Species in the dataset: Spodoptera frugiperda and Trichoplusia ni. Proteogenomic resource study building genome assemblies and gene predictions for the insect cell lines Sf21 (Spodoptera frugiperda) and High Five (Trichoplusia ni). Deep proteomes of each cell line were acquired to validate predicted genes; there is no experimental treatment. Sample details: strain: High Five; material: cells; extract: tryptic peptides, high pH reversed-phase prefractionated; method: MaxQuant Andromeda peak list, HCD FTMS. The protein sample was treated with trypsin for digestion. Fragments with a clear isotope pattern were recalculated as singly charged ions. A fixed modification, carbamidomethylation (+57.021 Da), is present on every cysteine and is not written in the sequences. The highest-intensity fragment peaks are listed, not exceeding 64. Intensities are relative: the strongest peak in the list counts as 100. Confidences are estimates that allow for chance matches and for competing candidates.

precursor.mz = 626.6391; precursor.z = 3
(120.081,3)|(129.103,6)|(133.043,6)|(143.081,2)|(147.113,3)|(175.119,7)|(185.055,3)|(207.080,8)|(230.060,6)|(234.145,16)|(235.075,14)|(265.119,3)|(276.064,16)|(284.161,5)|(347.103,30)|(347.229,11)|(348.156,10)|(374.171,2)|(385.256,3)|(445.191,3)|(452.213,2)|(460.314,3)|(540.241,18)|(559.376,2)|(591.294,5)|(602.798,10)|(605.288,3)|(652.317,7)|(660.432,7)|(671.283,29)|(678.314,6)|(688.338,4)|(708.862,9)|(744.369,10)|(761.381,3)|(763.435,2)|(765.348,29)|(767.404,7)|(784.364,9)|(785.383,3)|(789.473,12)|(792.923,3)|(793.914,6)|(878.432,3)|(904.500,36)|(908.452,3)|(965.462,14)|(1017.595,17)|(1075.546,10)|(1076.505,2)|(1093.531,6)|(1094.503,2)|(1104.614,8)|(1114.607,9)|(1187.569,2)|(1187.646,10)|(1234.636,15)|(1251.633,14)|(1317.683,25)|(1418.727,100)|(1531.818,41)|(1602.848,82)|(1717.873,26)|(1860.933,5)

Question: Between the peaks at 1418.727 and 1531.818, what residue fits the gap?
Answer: The difference is 113.091, which corresponds to leucine or isoleucine (L/I), residue mass 113.084.

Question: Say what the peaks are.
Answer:
175.119,y1
1075.546,y9
602.798,y10++
1317.683,y11
1418.727,y12
1531.818,y13
1602.848,y14
1717.873,y15
276.064,b2
347.103,b3
744.369,y6-H2O
1187.569,y10-NH3
792.923,y14-H2O++
133.043,a1

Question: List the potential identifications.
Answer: CDALTLELAEQESSRR
Certainty: 99%

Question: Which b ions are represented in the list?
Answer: b2 and b3.

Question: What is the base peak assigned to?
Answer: m/z 1418.727: y12, the last 12 residues (TLELAEQESSRR), charge 1+.

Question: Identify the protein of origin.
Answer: Transport and Golgi organization protein 1 isoform X1 (LOC118265487, A0A9R0EHA3, Spodoptera frugiperda), residues 1079 to 1094; it is shared, with other genes numbering 2.

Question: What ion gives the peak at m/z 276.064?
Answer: The identity of the m/z 276.064 peak is b2: the first 2 residues (CD), charge 1+.